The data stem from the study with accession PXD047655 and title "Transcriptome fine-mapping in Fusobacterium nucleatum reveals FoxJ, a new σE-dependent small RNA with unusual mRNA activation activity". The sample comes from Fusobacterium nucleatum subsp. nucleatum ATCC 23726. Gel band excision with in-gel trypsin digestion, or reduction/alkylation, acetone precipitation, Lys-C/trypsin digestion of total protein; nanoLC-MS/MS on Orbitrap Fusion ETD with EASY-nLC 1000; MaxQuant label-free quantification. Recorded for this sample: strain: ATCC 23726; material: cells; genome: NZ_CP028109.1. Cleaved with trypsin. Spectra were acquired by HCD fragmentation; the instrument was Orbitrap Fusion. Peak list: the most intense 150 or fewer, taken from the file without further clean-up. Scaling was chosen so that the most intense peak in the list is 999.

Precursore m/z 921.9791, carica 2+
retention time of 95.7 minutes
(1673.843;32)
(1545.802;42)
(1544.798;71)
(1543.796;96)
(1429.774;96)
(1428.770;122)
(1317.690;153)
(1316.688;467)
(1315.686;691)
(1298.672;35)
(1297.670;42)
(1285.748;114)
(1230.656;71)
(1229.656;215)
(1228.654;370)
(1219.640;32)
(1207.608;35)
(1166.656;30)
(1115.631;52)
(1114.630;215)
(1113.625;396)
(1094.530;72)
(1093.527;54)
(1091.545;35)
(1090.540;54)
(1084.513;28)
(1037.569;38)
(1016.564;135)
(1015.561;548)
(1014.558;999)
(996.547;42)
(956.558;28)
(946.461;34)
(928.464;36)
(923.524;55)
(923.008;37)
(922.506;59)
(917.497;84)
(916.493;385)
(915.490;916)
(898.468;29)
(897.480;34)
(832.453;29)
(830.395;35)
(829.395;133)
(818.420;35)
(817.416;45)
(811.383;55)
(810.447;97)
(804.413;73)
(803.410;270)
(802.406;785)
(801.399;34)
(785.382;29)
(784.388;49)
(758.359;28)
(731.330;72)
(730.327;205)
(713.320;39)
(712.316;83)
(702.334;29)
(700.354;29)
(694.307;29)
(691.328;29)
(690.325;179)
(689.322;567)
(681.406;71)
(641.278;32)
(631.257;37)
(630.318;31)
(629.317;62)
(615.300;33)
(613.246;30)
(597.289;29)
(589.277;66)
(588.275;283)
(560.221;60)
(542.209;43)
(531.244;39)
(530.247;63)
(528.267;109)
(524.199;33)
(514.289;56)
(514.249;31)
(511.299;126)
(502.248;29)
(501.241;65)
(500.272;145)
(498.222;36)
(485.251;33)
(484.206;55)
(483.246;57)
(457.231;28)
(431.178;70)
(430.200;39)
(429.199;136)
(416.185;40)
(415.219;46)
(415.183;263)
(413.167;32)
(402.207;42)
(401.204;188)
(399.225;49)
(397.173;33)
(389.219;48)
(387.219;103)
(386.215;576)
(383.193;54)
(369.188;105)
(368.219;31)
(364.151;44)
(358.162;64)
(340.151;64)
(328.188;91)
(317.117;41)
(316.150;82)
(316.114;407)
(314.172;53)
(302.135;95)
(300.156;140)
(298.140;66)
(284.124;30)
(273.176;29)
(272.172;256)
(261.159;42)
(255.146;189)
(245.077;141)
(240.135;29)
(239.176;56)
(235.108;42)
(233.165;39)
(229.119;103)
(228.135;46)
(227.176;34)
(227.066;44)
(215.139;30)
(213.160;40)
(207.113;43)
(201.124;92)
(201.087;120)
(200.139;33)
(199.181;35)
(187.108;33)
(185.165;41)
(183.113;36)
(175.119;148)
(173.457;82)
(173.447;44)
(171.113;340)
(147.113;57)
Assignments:
* 175.119 = y1+
* 272.172 = y2+
* 386.215 = y3+
* 501.241 = y4+
* 588.275 = y5+
* 689.322 = y6+
* 802.406 = y7+
* 915.490 = y8+
* 1014.558 = y9+
* 1113.625 = y10+
* 1228.654 = y11+
* 1315.686 = y12+
* 1428.770 = y13+
* 1543.796 = y14+
* 171.113 = b2+
* 300.156 = b3+
* 415.183 = b4+
* 528.267 = b5+
* 615.300 = b6+
* 730.327 = b7+
* 829.395 = b8+
* 928.464 = b9+
* 255.146 = y2-NH3+
* 369.188 = y3-NH3+
* 784.388 = y7-H2O+
* 785.382 = y7-NH3+
* 897.480 = y8-H2O+
* 898.468 = y8-NH3+
* 996.547 = y9-H2O+
* 1297.670 = y12-H2O+
* 397.173 = b4-H2O+
* 597.289 = b6-H2O+
* 712.316 = b7-H2O+
* 811.383 = b8-H2O+
* 500.272 = a5+
* 702.334 = a7+
* 801.399 = a8+
* 183.113 = int LS-H2O
* 185.165 = int VI-CO
* 199.181 = int IL-CO
* 201.087 = int AE
* 201.124 = int LS
* 213.160 = int VI
* 215.139 = int LT
* 227.066 = int ED-H2O
* 227.176 = int IL
* 229.119 = int DL
* 245.077 = int ED
* 284.124 = int SDV-H2O
* 298.140 = int DLS-H2O
* 302.135 = int SDV
* 314.172 = int DVV
* 316.114 = int AED
* 316.150 = int DLS
* 340.151 = int EDL-H2O
* 358.162 = int EDL
* 401.204 = int SDVV
* 415.219 = int LSDV
* 429.199 = int AEDL
* 431.178 = int DLSD
* 273.176 = y2+ isotope
* 317.117 = int AED isotope
* 387.219 = y3+ isotope
* 402.207 = int SDVV isotope
* 416.185 = b4+ isotope
* 430.200 = int AEDL isotope
* 502.248 = y4+ isotope
* 589.277 = y5+ isotope
* 690.325 = y6+ isotope
* 691.328 = y6+ 2nd isotope
* 713.320 = b7-H2O+ isotope
* 731.330 = b7+ isotope
* 803.410 = y7+ isotope
* 804.413 = y7+ 2nd isotope
* 830.395 = b8+ isotope
* 916.493 = y8+ isotope
* 917.497 = y8+ 2nd isotope
* 1015.561 = y9+ isotope
* 1016.564 = y9+ 2nd isotope
* 1114.630 = y10+ isotope
* 1115.631 = y10+ 2nd isotope
* 1229.656 = y11+ isotope
* 1230.656 = y11+ 2nd isotope
* 1298.672 = y12-H2O+ isotope
* 1316.688 = y12+ isotope
* 1317.690 = y12+ 2nd isotope
* 1429.774 = y13+ isotope
* 1544.798 = y14+ isotope
* 1545.802 = y14+ 2nd isotope
Putative IDs:
1. VAEDLSDVVILTSDNPR: 0.99
Modifications: none
Molecular formula: C78H131N21O30
Monoisotopic mass: 1841.9371 Da
Error: +3.6 ppm
Matched intensity: 83%
Cleavages seen: 15 of 16
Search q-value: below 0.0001
Stretches of unproven order: V1-A2